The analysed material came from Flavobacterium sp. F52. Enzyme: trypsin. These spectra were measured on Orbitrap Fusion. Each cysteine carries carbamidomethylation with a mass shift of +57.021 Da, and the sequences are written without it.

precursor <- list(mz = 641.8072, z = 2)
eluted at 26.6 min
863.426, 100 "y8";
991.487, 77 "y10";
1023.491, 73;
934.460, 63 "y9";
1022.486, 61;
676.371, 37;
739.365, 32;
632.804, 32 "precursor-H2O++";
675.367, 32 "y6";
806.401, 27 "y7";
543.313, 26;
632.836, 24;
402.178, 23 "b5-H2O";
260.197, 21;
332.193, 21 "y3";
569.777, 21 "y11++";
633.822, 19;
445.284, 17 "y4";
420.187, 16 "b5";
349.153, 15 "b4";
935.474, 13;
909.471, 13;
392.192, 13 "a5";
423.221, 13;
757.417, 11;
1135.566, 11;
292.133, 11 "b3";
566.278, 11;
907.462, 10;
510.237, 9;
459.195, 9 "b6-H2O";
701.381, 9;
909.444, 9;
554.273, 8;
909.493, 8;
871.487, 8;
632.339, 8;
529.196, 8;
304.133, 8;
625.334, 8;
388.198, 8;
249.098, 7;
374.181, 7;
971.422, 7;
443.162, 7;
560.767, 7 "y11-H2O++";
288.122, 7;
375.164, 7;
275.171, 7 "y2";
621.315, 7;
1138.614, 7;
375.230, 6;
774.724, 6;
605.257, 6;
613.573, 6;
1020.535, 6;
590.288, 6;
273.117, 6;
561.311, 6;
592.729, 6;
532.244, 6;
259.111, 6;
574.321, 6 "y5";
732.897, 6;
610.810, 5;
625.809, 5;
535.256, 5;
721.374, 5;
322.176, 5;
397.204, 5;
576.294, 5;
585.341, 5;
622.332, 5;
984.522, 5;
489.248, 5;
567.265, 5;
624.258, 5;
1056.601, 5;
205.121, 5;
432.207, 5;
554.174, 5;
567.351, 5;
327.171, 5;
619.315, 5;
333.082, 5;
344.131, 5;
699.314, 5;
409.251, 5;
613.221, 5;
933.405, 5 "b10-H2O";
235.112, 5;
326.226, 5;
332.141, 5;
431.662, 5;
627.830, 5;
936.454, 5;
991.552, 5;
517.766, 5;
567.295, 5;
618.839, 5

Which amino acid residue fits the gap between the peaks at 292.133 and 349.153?
Gap: 57.020 | Match: glycine (G) | Residue mass: 57.021

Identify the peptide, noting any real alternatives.
SGFGAGMTELGQK, almost certain